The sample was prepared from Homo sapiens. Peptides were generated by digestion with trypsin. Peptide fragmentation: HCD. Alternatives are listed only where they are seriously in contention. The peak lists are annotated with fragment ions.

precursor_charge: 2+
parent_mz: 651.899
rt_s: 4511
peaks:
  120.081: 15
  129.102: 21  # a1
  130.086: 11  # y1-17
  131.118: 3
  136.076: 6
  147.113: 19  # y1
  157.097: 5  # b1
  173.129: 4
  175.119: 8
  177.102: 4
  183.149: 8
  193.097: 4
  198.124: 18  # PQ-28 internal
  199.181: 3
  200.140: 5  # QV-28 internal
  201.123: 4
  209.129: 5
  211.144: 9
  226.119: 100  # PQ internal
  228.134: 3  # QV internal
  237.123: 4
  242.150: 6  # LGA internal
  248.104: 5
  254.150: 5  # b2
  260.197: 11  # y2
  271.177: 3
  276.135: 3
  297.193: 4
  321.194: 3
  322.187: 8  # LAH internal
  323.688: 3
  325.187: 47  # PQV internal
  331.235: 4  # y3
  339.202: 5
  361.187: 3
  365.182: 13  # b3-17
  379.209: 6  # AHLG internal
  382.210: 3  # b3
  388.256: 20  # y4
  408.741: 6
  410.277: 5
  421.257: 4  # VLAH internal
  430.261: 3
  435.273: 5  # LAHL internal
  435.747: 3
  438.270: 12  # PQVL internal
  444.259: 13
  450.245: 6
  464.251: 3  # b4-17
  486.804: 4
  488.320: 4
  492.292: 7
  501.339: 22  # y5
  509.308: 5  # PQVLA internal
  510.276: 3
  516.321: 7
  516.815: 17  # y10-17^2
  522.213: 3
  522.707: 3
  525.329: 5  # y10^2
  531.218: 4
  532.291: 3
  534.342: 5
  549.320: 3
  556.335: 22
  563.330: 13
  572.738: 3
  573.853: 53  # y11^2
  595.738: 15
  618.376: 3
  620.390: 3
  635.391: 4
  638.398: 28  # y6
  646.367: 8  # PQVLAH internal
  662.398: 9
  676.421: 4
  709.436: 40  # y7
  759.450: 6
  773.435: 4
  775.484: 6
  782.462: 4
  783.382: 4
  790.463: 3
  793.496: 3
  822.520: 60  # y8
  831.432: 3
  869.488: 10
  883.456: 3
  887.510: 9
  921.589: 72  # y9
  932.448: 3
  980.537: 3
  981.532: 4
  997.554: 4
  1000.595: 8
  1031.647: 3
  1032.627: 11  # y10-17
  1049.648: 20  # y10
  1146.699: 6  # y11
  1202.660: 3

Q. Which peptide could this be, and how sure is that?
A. (carb)-LPQVLAHLGALK 99%

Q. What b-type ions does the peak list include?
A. b1, b2 and b3.